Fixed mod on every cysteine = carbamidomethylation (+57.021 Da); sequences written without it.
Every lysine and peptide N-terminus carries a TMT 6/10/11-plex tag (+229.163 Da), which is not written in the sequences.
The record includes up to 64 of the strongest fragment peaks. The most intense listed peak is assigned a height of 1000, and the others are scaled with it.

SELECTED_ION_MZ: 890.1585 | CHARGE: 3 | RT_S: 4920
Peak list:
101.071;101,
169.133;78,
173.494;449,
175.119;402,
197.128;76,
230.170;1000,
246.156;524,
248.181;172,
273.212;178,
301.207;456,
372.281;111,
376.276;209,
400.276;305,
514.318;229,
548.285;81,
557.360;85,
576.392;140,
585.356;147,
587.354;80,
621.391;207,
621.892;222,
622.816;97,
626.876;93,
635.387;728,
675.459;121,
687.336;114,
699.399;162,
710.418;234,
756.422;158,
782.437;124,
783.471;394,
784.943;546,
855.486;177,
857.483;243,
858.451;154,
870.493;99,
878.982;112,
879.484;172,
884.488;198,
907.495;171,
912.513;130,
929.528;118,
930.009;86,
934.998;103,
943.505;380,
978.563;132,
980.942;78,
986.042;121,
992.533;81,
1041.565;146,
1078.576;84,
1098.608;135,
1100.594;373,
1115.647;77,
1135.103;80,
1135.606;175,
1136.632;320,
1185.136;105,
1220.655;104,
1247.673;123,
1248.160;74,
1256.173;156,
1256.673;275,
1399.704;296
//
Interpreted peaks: y1+ 175.119, y2+ 246.156, y5+ 587.354, y7+ 783.471, y10+ 1100.594, y13+ 1399.704, y15++ 907.495, y20++ 1135.103, b1+ 301.207, b2+ 400.276, b3+ 514.318, b4+ 585.356, b5+ 699.399, b6+ 756.422, b7+ 855.486, b8+ 912.513, b9++ 635.387, b12++ 784.943, b14++ 878.982, b15++ 943.505, b17++ 1041.565, b21++ 1247.673, b9-NH3++ 626.876, b15-NH3++ 934.998, a1+ 273.212, a2+ 372.281, a4+ 557.360, prec-NH3+++ 884.488, int(PV-CO) 169.133, int(PV) 197.128, tag ion 230.170, b14++ M+1 879.484, y20++ M+1 1135.606
Top candidate: AVNANGVGKPSDTSEPVLVEAR (almost certain)
Chemical formula: C109[13C]8H196N30[15N]2O38 | Calculated monoisotopic mass: 2667.4597 Da | Error: -2.3 ppm | Share of listed intensity explained: 64% | Bond coverage: 15 of 21 | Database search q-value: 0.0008

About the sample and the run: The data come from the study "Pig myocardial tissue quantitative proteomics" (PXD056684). Biological source: Sus scrofa domesticus. Sample conditions: strain: Large White; material: myocardial tissue. The protein sample was treated with trypsin for digestion. MS2 spectra: HCD, acquired on Orbitrap Fusion.